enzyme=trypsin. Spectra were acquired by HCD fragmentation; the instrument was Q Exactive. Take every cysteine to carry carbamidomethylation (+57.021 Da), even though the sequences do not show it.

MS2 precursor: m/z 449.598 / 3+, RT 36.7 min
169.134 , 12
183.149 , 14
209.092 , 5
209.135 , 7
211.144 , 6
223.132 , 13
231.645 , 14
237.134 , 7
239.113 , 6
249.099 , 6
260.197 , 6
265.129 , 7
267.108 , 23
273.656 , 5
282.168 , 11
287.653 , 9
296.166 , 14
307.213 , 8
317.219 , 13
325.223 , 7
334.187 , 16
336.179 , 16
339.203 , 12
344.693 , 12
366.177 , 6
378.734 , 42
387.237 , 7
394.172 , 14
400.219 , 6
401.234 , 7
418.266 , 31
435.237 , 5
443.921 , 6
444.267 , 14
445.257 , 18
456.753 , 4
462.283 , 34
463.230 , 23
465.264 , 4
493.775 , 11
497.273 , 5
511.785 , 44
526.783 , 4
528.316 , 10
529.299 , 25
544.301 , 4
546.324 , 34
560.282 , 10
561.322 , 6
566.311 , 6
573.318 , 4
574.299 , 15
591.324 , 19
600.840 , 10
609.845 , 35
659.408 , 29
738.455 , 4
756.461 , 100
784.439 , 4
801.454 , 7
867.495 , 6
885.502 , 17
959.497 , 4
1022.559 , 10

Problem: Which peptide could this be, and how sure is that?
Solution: KPVHEPLQTGIK
Confidence in the match: secure, 99%

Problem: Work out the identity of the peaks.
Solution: y2 260.20, y3 317.22, y4 418.27, y5 546.32, y6 659.41, y7 756.46, y7 2+ 378.73, y8 885.50, y9 1022.56, y9 2+ 511.79, y10 2+ 561.32, y11 2+ 609.85, b3 325.22, b4 462.28, b4 2+ 231.65, b5 591.32, b5 2+ 296.17, b6 2+ 344.69, b7 801.45, b7 2+ 401.23, b8 2+ 465.26, b10 2+ 544.30, b11 2+ 600.84, y5-H2O 528.32, y5-NH3 529.30, y7-H2O 738.46, y8-H2O 867.50, b3-H2O 307.21, b4-H2O 444.27, b4-NH3 445.26, b4-NH3 2+ 223.13, b5-H2O 573.32, b5-NH3 574.30, b5-NH3 2+ 287.65, b6-NH3 2+ 336.18, b7-NH3 784.44, b8-NH3 2+ 456.75, parent-NH3 3+ 443.92, int. PL-CO 183.15, int. PL 211.14, int. VH 237.13, int. HE-CO 239.11, int. HE-H2O 249.10, int. HE 267.11, int. PVH 334.19, int. PLQ 339.20, int. VHE 366.18, int. LQTG 400.22, int. PVHE 463.23, int. PLQTG 497.27, int. PVHEP 560.28

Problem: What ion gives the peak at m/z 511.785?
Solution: The ion at m/z 511.785 is y9 2+, corresponding to the last 9 residues (HEPLQTGIK), charge 2+.

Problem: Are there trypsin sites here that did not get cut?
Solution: Zero.

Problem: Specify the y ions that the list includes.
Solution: y2, y3, y4, y5, y6, y7, y8, y9, y10 and y11.

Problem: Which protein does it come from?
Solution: ATP synthase subunit alpha (atpA, O66907), residues 141 to 152.